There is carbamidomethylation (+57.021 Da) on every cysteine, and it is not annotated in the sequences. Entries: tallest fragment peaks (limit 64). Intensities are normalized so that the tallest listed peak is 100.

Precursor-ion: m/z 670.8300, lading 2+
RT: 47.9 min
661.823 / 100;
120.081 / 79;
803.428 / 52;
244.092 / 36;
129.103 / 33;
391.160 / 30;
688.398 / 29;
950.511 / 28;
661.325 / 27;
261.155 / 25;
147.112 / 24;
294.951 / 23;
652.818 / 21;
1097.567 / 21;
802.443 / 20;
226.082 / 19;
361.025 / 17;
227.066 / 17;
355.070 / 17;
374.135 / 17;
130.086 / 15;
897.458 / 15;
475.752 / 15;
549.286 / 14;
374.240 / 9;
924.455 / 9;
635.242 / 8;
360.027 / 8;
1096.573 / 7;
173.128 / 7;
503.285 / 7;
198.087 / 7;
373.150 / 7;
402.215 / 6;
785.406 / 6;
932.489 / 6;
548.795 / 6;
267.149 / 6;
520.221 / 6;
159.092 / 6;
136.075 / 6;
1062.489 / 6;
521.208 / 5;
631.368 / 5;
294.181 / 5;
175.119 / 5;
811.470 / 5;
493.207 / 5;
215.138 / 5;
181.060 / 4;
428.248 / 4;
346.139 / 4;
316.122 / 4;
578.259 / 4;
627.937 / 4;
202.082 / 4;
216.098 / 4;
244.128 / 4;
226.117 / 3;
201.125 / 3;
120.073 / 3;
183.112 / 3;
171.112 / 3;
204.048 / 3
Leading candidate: QDFFN(deam)GKELNK, confident
Mods: deamidation on N5; Elemental formula: C60H89N15O20; Matched intensity: 67%; Precursor neutral mass: 1339.645 Da; Stretches of unproven order: Q1-D2
Ion assignments:
precursor-H2O^2 661.82
imm F 120.08
y7 803.43
b2 244.09
y1-H2O 129.10
b3 391.16
y6 688.40
y2 261.16
y1 147.11
y9 1097.57
b2-H2O 226.08
b2-NH3 227.07
b3-NH3 374.14
y1-NH3 130.09
y8^2 475.75
y9^2 549.29
y3 374.24
b5-H2O 635.24
y4 503.29
b3-H2O 373.15
y7^2 402.22
y7-H2O 785.41
y8-H2O 932.49
b4-H2O 520.22
b9-H2O 1062.49
b4-NH3 521.21
y5 631.37
internal GKEL 428.25
a2 216.10
y2-NH3 244.13

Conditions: Sample: Homo sapiens. The experiment used HCD for fragmentation.